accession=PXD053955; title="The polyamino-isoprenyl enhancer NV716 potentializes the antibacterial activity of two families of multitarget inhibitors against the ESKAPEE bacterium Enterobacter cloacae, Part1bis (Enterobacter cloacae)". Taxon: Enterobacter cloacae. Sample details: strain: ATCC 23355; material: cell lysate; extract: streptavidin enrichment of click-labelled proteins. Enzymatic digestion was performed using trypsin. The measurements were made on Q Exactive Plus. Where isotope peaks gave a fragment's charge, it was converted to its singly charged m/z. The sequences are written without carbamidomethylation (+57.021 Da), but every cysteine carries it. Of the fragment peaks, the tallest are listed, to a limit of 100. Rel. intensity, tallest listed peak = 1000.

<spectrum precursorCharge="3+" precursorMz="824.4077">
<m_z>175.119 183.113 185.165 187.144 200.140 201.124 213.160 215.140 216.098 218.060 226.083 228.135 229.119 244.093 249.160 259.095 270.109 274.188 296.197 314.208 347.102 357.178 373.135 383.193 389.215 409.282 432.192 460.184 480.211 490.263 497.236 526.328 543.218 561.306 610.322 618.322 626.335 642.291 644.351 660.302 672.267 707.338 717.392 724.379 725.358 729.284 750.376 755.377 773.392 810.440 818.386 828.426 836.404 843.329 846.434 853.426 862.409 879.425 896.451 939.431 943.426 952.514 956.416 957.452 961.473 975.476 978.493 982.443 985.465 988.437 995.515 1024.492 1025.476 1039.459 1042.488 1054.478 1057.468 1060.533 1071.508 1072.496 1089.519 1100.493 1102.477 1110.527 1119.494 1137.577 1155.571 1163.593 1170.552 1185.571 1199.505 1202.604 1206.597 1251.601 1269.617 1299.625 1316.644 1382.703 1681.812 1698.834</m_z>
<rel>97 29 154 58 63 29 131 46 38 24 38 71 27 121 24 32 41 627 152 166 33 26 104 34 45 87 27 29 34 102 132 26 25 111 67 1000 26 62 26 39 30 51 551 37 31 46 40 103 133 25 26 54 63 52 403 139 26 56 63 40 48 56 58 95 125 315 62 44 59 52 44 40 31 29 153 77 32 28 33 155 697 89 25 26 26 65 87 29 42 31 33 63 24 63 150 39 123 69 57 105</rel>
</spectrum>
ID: VITIGCEPDGLNINEEVGATDVR, confident, 99%
PTMs: only the fixed ones
Precursor error: +0.1 ppm
Matched intensity: 77%
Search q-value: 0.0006
Source protein: Phosphoglucosamine mutase (glmM, A0ABD0BQR3)
Taxon: Enterobacter cloacae
Residues the ladder does not order: V1-I2, I4-C6, P8-D9
Fragment matches: 175.119 y1, 274.188 y2, 389.215 y3, 490.263 y4, 561.306 y5, 618.322 y6, 717.392 y7, 846.434 y8, 975.476 y9, 1089.519 y10, 1202.604 y11, 1316.644 y12, 1698.834 y16, 213.160 b2, 314.208 b3, 644.351 b6, 773.392 b7, 985.465 b9, 1042.488 b10, 1155.571 b11, 1269.617 b12, 1382.703 b13, 828.426 y8-18, 1071.508 y10-18, 1072.496 y10-17, 1185.571 y11-17, 1299.625 y12-17, 1681.812 y16-17, 296.197 b3-18, 409.282 b4-18, 626.335 b6-18, 755.377 b7-18, 1251.601 b12-18, 185.165 a2, 187.144 internal-IT-28, 200.140 internal-LN-28, 201.124 internal-EV-28, 215.140 internal-IT, 216.098 internal-NE-28, 218.060 internal-GC, 226.083 internal-NE-18, 228.135 internal-LN, 229.119 internal-EV, 244.093 internal-NE, 259.095 internal-EE, 270.109 internal-PDG, 347.102 internal-GCE, 357.178 internal-INE, 373.135 internal-NEE, 383.193 internal-PDGL, 432.192 internal-TIGC, 460.184 internal-IGCE, 497.236 internal-PDGLN, 610.322 internal-PDGLNI